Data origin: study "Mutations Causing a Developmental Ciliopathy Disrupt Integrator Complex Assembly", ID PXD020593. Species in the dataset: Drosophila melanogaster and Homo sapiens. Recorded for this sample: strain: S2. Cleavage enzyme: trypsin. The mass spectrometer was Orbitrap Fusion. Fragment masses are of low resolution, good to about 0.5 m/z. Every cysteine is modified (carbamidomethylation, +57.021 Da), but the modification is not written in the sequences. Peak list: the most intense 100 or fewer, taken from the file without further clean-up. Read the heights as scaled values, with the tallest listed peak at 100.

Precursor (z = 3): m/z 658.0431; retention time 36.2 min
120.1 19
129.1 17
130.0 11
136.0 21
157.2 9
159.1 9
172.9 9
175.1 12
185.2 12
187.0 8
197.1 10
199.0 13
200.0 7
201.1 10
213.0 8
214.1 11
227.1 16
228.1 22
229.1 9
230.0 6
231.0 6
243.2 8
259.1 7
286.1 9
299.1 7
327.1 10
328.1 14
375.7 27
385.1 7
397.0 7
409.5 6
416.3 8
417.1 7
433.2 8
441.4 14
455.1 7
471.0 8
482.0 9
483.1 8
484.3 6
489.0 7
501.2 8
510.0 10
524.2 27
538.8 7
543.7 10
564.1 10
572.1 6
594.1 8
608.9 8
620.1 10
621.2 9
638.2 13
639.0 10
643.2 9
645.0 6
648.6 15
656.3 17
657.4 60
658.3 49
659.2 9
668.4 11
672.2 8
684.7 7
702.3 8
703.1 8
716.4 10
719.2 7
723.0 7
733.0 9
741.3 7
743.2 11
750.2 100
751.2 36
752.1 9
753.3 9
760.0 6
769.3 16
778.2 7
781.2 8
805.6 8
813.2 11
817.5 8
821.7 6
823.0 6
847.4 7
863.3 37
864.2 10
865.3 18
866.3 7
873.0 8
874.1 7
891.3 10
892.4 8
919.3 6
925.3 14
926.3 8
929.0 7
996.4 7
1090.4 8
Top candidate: QILSTIIINIIPEGYER
ID confidence: very high
Precursor error: +1.7 ppm | Explained intensity: 27% | Protein's organism: Drosophila melanogaster | Residues the ladder does not order: Q1-I7, P12-E13, Y15-E16
Annotation: 750.2: y6; 863.3: y7; 751.2: y6 M+1; 375.7: y6++; 524.2: y4; 136.0: immonium Y; 769.3: b7; 175.1: y1; 214.1: a2; 864.2: y7 M+1; 327.1: a3 or y5++; 753.3: b14++; 1090.4: y9; 996.4: b9